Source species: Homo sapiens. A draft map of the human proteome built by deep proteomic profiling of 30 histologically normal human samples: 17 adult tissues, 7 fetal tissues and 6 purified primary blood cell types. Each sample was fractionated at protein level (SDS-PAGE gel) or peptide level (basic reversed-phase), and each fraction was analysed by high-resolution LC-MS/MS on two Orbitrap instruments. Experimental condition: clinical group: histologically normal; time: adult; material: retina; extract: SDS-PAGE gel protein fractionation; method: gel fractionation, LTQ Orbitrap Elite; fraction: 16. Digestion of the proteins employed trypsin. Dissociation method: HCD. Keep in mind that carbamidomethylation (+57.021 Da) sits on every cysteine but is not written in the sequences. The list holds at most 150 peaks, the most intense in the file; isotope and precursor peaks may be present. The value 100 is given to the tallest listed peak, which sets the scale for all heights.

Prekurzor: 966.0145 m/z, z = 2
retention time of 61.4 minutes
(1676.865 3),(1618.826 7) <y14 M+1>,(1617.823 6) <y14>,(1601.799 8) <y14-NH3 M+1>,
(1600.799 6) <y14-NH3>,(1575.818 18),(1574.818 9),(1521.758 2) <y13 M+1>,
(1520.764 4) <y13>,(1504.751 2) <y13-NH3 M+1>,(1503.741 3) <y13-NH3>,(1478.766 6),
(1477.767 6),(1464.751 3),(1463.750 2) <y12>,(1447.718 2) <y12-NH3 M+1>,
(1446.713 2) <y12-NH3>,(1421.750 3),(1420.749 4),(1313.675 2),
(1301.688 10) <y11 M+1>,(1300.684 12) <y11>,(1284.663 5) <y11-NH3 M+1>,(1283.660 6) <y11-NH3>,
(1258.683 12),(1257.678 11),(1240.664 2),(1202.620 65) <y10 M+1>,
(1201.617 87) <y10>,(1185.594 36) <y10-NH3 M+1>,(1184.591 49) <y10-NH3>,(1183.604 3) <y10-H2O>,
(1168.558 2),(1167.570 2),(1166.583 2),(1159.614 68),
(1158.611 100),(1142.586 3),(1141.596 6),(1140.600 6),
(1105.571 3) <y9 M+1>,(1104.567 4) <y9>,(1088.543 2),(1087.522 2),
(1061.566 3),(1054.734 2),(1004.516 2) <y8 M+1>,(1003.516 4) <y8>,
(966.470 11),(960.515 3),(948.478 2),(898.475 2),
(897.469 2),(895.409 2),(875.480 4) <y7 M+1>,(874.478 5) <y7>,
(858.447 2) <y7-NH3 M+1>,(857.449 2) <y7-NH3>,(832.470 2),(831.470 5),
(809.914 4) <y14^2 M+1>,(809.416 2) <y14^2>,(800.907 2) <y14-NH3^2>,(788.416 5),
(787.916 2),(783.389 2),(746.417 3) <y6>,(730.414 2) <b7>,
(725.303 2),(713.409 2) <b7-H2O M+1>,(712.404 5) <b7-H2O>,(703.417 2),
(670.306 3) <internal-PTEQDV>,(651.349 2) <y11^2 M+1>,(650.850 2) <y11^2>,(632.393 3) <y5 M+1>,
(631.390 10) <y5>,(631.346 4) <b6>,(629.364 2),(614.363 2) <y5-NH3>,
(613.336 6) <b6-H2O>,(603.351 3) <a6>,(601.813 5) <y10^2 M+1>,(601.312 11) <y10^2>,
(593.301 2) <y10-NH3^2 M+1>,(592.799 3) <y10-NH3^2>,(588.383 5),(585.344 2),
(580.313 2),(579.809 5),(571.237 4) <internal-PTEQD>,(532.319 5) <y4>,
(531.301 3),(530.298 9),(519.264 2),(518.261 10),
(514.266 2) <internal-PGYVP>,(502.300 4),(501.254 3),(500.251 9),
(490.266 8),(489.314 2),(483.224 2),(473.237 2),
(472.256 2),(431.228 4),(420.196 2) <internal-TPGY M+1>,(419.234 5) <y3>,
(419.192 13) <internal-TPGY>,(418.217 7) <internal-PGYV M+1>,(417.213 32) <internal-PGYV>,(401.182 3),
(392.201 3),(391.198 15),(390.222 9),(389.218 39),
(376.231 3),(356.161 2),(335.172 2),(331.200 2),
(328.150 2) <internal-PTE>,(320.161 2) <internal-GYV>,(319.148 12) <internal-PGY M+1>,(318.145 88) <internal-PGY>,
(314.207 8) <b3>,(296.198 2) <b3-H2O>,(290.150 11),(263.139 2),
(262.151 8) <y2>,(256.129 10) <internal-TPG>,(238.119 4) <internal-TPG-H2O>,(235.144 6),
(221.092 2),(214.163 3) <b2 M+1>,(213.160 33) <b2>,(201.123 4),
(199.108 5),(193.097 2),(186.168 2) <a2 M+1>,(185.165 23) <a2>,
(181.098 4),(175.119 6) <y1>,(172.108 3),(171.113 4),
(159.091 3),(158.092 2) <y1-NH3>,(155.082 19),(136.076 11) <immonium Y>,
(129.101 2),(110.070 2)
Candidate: LVTPGYVPTEQDVLR(cit)SR
Chance of being right: 95%
Alternatives: none found
Theoretical neutral mass: 1930.0160 Da; Explained intensity: 57%; Bonds covered: 15 of 16; From protein: Guanine nucleotide-binding protein G(t) subunit alpha-1 (GNAT1, P11488); Location: 158-174; Residues the ladder does not order: L1-V2